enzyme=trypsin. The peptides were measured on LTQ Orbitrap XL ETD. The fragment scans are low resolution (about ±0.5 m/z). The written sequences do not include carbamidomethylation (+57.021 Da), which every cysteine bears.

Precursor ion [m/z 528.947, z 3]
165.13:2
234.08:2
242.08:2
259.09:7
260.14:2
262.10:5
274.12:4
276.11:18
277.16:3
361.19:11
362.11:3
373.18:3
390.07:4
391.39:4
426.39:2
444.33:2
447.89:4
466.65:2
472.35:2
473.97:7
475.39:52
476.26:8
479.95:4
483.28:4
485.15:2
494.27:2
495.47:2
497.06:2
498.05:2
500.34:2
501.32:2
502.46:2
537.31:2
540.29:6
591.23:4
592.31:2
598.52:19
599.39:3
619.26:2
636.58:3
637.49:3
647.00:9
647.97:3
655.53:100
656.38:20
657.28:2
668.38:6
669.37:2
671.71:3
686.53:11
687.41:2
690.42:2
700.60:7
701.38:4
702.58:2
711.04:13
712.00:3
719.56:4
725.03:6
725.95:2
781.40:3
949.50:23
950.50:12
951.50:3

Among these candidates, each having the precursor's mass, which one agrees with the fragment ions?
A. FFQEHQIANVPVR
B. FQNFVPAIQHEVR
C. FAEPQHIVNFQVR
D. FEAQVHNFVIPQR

It is B, FQNFVPAIQHEVR. b and y ions matched: 5 for A, 16 for B, 5 for C and 5 for D.

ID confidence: 99%
What each peak is: 655.53 (y11++), 475.39 (y8++), 949.50 (y8+), 598.52 (y10++), 276.11 (b2+), 950.50 (y8+ isotope), 259.09 (b2-NH3+), 540.29 (y4+), 668.38 (y5+), 274.12 (y2+), 719.56 (y12++), 390.07 (b3+), 391.39 (y6++), 781.40 (y6+), 373.18 (b3-NH3+), 537.31 (b4+), 669.37 (y5+ isotope)